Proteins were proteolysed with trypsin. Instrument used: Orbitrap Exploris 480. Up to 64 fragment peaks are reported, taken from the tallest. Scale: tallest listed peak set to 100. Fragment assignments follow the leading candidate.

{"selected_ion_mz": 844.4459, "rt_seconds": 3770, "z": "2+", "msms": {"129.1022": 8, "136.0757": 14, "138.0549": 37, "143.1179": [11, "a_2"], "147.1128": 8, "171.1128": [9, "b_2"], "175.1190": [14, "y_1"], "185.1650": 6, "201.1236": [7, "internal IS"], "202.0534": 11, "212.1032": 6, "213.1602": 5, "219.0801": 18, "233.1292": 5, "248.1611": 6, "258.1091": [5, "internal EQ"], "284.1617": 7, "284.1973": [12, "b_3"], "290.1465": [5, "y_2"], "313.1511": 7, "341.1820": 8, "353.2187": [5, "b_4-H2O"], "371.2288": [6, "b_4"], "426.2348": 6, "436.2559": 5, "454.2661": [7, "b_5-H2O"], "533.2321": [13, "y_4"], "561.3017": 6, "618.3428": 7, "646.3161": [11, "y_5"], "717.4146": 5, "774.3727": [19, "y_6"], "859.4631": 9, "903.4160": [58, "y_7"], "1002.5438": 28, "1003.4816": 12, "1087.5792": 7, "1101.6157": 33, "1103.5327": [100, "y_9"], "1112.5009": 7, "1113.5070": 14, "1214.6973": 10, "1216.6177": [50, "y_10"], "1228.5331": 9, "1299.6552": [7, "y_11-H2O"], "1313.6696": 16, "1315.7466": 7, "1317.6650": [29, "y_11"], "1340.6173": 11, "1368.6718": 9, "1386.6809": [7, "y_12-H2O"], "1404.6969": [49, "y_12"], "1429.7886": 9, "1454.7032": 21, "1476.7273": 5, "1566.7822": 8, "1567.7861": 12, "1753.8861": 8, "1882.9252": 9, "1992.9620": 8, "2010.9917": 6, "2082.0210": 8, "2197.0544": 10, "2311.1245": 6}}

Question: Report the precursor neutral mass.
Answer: 1686.877 Da, the result of (m/z minus 1.00728) times 2.

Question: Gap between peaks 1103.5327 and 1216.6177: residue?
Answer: The separation is 113.0850, consistent with leucine or isoleucine (L/I) at residue mass 113.0841.

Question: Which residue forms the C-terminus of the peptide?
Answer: Arginine (R)

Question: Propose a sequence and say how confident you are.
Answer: GIISTLTVEQINEDR
Match probability: 99%

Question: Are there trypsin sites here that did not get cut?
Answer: No.